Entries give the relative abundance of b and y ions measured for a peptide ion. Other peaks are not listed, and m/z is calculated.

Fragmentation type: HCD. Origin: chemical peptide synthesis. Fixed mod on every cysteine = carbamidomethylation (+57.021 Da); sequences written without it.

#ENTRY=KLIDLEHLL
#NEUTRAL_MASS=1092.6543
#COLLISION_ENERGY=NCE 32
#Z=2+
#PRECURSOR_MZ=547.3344
                MZ  RelativeIntensity                Ion
           132.102                390                 y1
           242.186                169                 b2
           245.186                649                 y2
           355.270                143                 b3
           382.245                403                 y3
           425.245                909              b7 2+
           481.787                143              b8 2+
           511.287                156                 y4
           624.372                156                 y5
           712.424                571                 b6
           739.398                442                 y6
           849.483               1000                 b7
           852.483                545                 y7
           965.567                403                 y8

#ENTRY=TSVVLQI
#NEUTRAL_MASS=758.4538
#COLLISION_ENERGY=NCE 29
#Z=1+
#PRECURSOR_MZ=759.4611
                MZ  RelativeIntensity                Ion
           260.160                410                 y2
           288.155                510                 b3
           373.245                630                 y3
           387.224               1000                 b4
           472.313                350                 y4
           500.308                630                 b5
           628.366                360                 b6

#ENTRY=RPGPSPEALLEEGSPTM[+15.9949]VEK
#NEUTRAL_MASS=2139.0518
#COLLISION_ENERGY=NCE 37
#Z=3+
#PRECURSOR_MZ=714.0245
                MZ  RelativeIntensity                Ion
           147.113                110                 y1
           254.161                110                 b2
           276.155                 80                 y2
           296.664                 20              b6 2+
           312.157                 20              y5 2+
           360.683                130              y6 2+
           361.185                150              b7 2+
           375.224                 90                 y3
           396.704                350              b8 2+
           404.199                 10              y7 2+
           453.246                320              b9 2+
           495.267                140                 b5
           509.788                140             b10 2+
           522.259                 90                 y4
           623.307                 60                 y5
           638.830                 20             b12 2+
           720.360                390                 y6
           721.363                520                 b7
           792.400                850                 b8
           807.392                100                 y7
           864.413                260                 y8
           905.484               1000                 b9
           993.456                120                 y9
          1018.568                230                b10
          1122.498                 80                y10
          1147.611                100                b11
          1235.582                 20                y11
          1276.653                 10                b12
          1333.675                 10                b13
          1420.707                 10                b14